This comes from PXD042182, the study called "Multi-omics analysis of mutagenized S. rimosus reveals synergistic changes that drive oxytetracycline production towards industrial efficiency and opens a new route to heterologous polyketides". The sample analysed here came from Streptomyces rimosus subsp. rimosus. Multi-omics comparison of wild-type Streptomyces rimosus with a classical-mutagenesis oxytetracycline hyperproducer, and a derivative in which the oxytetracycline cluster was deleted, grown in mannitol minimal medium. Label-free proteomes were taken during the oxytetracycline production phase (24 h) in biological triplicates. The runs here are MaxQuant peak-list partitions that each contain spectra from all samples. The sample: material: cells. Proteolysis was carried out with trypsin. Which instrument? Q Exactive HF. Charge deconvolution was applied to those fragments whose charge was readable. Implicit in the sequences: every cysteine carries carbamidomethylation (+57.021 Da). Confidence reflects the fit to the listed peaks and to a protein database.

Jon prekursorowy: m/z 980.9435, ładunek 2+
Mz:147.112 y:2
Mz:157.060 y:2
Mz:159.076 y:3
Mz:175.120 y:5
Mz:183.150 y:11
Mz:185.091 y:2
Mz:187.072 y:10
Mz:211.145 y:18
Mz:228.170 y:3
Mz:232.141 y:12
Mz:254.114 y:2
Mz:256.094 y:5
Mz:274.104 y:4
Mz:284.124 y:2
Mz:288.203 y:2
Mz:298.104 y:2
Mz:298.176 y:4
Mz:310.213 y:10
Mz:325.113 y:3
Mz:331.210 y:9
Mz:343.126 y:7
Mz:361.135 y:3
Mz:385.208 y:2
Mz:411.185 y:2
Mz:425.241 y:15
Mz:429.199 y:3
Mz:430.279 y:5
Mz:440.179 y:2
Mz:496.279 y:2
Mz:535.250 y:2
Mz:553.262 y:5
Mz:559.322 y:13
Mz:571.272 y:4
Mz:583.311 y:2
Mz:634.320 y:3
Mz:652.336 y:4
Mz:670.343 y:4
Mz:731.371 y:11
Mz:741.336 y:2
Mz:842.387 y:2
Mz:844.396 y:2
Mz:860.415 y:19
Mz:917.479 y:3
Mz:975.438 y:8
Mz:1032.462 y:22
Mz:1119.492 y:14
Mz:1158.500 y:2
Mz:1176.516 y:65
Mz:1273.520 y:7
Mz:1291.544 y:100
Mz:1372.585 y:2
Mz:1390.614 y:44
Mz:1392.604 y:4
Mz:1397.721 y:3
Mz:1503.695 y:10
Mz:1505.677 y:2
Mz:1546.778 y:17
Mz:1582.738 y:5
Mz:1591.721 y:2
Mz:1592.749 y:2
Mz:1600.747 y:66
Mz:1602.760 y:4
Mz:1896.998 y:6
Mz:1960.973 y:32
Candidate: GESSPLVDGSGDEGDEVVGR
Estimated confidence: 99%
Calculated monoisotopic mass: 1959.8658 Da
Cleavages seen: 17 of 19
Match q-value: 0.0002
Protein match: Endonuclease V (nfi, A0ABY3YUK3)
Residues: 165-184
Protein's organism: Streptomyces rimosus
Order not fixed by the main ion series: G1-E2, G14-D15
Ions assigned:
Mz:147.112 y:2 ann:none
Mz:157.060 y:2 ann:none
Mz:159.076 y:3 ann:a2
Mz:175.120 y:5 ann:y1
Mz:183.150 y:11 ann:int. PL-CO
Mz:185.091 y:2 ann:int. SP
Mz:187.072 y:10 ann:b2
Mz:211.145 y:18 ann:int. PL
Mz:228.170 y:3 ann:none
Mz:232.141 y:12 ann:y2
Mz:254.114 y:2 ann:none
Mz:256.094 y:5 ann:b3-H2O
Mz:274.104 y:4 ann:b3
Mz:284.124 y:2 ann:none
Mz:288.203 y:2 ann:none
Mz:298.104 y:2 ann:none
Mz:298.176 y:4 ann:int. SPL
Mz:310.213 y:10 ann:int. PLV
Mz:325.113 y:3 ann:none
Mz:331.210 y:9 ann:y3
Mz:343.126 y:7 ann:b4-H2O
Mz:361.135 y:3 ann:b4
Mz:385.208 y:2 ann:int. SSPL
Mz:411.185 y:2 ann:none
Mz:425.241 y:15 ann:int. PLVD
Mz:429.199 y:3 ann:none
Mz:430.279 y:5 ann:y4
Mz:440.179 y:2 ann:b5-H2O
Mz:496.279 y:2 ann:none
Mz:535.250 y:2 ann:none
Mz:553.262 y:5 ann:b6-H2O
Mz:559.322 y:13 ann:y5
Mz:571.272 y:4 ann:b6
Mz:583.311 y:2 ann:none
Mz:634.320 y:3 ann:none
Mz:652.336 y:4 ann:b7-H2O
Mz:670.343 y:4 ann:b7
Mz:731.371 y:11 ann:y7
Mz:741.336 y:2 ann:none
Mz:842.387 y:2 ann:b9
Mz:844.396 y:2 ann:y17^2+
Mz:860.415 y:19 ann:y8
Mz:917.479 y:3 ann:none
Mz:975.438 y:8 ann:y9
Mz:1032.462 y:22 ann:y10
Mz:1119.492 y:14 ann:y11
Mz:1158.500 y:2 ann:y12-H2O
Mz:1176.516 y:65 ann:y12
Mz:1273.520 y:7 ann:none
Mz:1291.544 y:100 ann:y13
Mz:1372.585 y:2 ann:none
Mz:1390.614 y:44 ann:y14
Mz:1392.604 y:4 ann:none
Mz:1397.721 y:3 ann:none
Mz:1503.695 y:10 ann:y15
Mz:1505.677 y:2 ann:none
Mz:1546.778 y:17 ann:none
Mz:1582.738 y:5 ann:y16-H2O
Mz:1591.721 y:2 ann:none
Mz:1592.749 y:2 ann:none
Mz:1600.747 y:66 ann:y16
Mz:1602.760 y:4 ann:none
Mz:1896.998 y:6 ann:none
Mz:1960.973 y:32 ann:none